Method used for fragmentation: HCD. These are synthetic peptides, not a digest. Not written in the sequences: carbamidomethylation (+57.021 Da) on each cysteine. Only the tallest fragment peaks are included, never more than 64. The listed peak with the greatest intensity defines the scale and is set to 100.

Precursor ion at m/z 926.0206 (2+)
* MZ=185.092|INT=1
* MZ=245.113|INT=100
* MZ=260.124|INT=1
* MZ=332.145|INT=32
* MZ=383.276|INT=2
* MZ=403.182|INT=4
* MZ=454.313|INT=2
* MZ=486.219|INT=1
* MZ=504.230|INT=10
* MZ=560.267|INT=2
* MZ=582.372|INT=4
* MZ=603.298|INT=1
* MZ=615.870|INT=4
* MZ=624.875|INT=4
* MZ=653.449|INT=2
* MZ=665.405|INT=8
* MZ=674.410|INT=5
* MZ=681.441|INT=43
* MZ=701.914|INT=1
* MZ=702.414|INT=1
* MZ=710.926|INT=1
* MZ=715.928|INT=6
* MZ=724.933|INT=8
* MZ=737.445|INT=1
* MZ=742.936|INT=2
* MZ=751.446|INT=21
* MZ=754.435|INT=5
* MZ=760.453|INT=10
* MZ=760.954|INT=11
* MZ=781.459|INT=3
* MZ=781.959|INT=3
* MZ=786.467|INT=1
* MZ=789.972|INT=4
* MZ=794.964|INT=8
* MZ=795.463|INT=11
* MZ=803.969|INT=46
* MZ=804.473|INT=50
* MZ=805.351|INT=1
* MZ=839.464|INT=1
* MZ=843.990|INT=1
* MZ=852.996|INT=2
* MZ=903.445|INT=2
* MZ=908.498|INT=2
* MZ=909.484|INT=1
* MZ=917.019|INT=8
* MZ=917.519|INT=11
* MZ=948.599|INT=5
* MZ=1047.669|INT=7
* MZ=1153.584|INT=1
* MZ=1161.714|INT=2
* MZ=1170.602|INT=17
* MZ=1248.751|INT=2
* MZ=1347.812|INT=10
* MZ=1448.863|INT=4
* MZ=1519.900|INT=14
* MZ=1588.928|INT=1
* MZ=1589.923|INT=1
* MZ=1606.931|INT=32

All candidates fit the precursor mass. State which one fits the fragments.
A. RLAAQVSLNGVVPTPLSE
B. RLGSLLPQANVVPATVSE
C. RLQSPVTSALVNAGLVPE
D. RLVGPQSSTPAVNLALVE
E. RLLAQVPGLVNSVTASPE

RLLAQVPGLVNSVTASPE, option E. b and y ions matched to peaks: 0 for A, 3 for B, 4 for C, 0 for D and 24 for E.

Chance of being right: 99%
Fragment ions: 245.113 [y2] | 332.145 [y3] | 403.182 [y4] | 504.230 [y5] | 603.298 [y6] | 903.445 [y9] | 1170.602 [y12] | 383.276 [b3] | 454.313 [b4] | 582.372 [b5] | 681.441 [b6] | 948.599 [b9] | 1047.669 [b10] | 1161.714 [b11] | 1248.751 [b12] | 624.875 [b12^2+] | 1347.812 [b13] | 674.410 [b13^2+] | 1448.863 [b14] | 724.933 [b14^2+] | 1519.900 [b15] | 760.453 [b15^2+] | 1606.931 [b16] | 803.969 [b16^2+] | 486.219 [y5-H2O] | 1153.584 [y12-NH3] | 615.870 [b12-H2O^2+] | 665.405 [b13-H2O^2+] | 715.928 [b14-H2O^2+] | 751.446 [b15-H2O^2+] | 1588.928 [b16-H2O] | 794.964 [b16-H2O^2+] | 653.449 [a6] | 917.019 [p-H2O^2+] | 185.092 [int. SP] | 260.124 [int. TAS] | 760.954 [b15^2+ 13C] | 795.463 [b16-H2O^2+ 13C] | 804.473 [b16^2+ 13C] | 917.519 [p-H2O^2+ 13C] | 1589.923 [b16-H2O 13C]